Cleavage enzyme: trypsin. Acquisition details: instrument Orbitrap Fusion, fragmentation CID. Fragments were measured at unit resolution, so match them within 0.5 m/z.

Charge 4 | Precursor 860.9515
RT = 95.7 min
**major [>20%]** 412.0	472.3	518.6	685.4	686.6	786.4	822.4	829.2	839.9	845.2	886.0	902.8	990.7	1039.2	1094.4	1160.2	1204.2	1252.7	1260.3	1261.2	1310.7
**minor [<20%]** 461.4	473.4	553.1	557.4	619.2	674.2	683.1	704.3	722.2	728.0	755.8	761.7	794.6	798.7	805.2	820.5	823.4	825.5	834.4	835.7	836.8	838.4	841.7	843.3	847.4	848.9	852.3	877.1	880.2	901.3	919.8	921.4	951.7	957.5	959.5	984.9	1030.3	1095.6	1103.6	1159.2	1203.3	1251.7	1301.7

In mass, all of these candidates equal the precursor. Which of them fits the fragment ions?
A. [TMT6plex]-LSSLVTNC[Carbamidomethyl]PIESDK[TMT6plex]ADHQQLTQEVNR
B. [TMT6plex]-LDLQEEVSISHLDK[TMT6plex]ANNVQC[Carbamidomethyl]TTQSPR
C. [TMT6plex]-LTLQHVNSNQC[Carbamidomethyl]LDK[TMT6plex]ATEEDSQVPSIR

[TMT6plex]-LTLQHVNSNQC[Carbamidomethyl]LDK[TMT6plex]ATEEDSQVPSIR, candidate C. Counting the matched b and y ions gives 1 for A, 5 for B and 30 for C.

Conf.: 99%
Fragment matches: 412.0 b5^2 | 461.4 b6^2 | 472.3 y4 | 473.4 y4 M+1 | 557.4 b3 | 683.1 b10^2 | 685.4 b4 | 686.6 b4 M+1 | 704.3 b14^3 | 728.0 b15^3 | 786.4 y7 | 822.4 b5 | 823.4 b5 M+1 | 845.2 y13^2 | 877.1 b13^2 | 886.0 b19^3 | 901.3 y8 | 902.8 y14^2 | 921.4 b6 | 959.5 y15^2 | 990.7 b22^3 | 1039.2 y16^2 | 1160.2 y18^2 | 1260.3 y11 or y20^2